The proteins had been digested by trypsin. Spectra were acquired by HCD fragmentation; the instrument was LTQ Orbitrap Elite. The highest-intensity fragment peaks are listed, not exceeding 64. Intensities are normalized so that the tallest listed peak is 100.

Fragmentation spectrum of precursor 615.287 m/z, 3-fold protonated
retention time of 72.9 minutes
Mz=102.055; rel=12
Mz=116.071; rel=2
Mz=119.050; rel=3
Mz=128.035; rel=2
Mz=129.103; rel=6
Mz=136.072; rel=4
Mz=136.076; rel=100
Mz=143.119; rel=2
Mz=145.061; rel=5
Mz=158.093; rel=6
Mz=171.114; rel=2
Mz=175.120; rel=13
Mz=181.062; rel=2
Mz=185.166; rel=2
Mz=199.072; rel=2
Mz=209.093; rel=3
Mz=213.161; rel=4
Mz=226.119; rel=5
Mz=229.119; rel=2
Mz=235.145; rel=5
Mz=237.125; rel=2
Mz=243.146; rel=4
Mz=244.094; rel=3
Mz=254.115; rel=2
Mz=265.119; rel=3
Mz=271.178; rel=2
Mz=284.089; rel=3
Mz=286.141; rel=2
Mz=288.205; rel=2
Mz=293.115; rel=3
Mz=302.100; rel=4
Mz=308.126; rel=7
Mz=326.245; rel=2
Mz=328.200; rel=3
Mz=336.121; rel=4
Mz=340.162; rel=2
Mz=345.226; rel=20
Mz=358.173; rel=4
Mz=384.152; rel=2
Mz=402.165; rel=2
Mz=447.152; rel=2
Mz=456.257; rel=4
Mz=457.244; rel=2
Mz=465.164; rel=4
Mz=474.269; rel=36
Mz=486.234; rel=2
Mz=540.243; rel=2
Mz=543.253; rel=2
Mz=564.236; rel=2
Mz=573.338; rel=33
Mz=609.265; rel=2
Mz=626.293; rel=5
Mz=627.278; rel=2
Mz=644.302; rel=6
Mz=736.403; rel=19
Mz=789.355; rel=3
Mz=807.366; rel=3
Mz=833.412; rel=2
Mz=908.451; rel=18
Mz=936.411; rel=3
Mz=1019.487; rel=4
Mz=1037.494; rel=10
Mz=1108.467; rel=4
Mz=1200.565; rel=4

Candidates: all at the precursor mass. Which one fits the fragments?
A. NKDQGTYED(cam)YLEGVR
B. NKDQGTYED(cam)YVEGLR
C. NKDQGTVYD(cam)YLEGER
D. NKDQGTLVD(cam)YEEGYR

B, NKDQGTYED(cam)YVEGLR.

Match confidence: very likely
What each peak is: {"immonium E": 102.055, "immonium Y": 136.076, "internal GL-CO": 143.119, "y1-NH3": 158.093, "internal GL": 171.114, "y1": 175.120, "b2-NH3": 226.119, "internal VE": 229.119, "internal TY-CO": 237.125, "b2": 243.146, "internal DQ": 244.094, "internal TY": 265.119, "y2-NH3": 271.178, "internal ED(cam)-H2O": 284.089, "internal VEG": 286.141, "y2": 288.205, "internal YE": 293.115, "internal ED(cam)": 302.100, "internal D(cam)Y-CO": 308.126, "y3-NH3": 328.200, "internal D(cam)Y": 336.121, "b3-H2O": 340.162, "y3": 345.226, "b3": 358.173, "internal DQGT": 402.165, "internal YED(cam)-H2O": 447.152, "y4-H2O": 456.257, "y4-NH3": 457.244, "internal YED(cam)": 465.164, "y4": 474.269, "b4": 486.234, "b5": 543.253, "internal ED(cam)YV": 564.236, "y5": 573.338, "b6-H2O": 626.293, "b6-NH3": 627.278, "b6": 644.302, "y6": 736.403, "b7-H2O": 789.355, "b7": 807.366, "y7": 908.451, "b8": 936.411, "y8-H2O": 1019.487, "y8": 1037.494, "b9": 1108.467, "y9": 1200.565}